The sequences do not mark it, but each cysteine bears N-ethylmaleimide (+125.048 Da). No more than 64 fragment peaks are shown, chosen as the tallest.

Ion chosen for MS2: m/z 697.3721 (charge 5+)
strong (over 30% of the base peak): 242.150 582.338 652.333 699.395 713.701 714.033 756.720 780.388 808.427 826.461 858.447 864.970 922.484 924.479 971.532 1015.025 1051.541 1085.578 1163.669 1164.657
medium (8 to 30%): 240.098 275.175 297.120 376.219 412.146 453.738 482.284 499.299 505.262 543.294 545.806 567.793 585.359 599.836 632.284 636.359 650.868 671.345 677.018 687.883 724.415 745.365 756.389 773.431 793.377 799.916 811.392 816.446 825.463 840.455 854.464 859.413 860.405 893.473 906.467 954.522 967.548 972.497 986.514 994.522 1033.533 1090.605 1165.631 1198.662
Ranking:
#1 LLPHSFYINLQQGQDIW[Dioxidation]PHPVIAFHLNPR (90%)
Molecular formula: C164H240N44O41
Precursor mass error: +5.6 ppm
Share of listed intensity explained: 42%
Order not fixed by the main ion series: L1-Y7, P20-V21, A23-F24, L26-R29
Peak identities: internal LQ 242.150, y4 499.299, b9++ 543.294, y10++ 582.338, b10++ 599.836, internal PHSFY 632.284, y5 636.359, y11++ 650.868, y17+++ 677.018, y12++ 699.395, internal PHSFYI 745.365, y13-NH3++ 799.916, y13++ 808.427, y7 854.464, b7 858.447, y14++ 864.970, y15++ 922.484, y8 967.548, b8 971.532, y16++ 986.514, y17++ 1015.025, b9 1085.578, y10 1163.669, b10 1198.662

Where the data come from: The material is from Drosophila melanogaster. Sample details: strain: S2R+; material: cells; genotype: control knockdown (lacZ dsRNA). Protease for the digest: trypsin. Spectra were acquired by HCD fragmentation; the instrument was Q Exactive Plus.